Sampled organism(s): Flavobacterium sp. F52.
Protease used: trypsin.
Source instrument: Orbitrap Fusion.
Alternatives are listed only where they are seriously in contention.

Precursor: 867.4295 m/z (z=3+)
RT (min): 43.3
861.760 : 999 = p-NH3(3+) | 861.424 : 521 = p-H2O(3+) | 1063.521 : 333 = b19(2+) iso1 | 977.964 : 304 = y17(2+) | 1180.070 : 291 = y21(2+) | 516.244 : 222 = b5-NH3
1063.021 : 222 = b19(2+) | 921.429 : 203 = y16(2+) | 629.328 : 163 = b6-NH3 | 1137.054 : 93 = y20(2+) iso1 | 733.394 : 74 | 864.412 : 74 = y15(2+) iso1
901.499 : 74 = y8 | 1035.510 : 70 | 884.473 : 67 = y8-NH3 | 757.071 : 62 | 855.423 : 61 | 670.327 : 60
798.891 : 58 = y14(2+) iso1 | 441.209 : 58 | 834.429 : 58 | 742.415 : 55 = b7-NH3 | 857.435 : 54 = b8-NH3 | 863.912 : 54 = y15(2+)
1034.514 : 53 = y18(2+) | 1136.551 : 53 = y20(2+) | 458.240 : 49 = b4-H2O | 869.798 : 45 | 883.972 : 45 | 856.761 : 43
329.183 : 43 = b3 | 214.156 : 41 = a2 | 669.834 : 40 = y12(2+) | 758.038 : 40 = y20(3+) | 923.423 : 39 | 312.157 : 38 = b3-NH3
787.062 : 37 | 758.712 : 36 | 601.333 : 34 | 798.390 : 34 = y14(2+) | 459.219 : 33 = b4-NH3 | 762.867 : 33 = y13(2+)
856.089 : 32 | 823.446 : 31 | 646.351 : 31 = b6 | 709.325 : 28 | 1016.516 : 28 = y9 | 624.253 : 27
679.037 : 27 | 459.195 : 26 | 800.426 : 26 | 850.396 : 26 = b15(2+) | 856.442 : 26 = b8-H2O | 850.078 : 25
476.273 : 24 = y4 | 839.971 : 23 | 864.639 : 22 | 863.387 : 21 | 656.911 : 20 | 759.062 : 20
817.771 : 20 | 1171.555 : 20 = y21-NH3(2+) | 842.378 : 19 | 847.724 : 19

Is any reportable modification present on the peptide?
No.

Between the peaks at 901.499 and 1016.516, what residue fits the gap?
The gap is 115.017, which matches aspartate (D), residue mass 115.027.

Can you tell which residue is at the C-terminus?
K (lysine).

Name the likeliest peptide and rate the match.
QLSFGLLDMAWHGQDPTNITDLK (99%)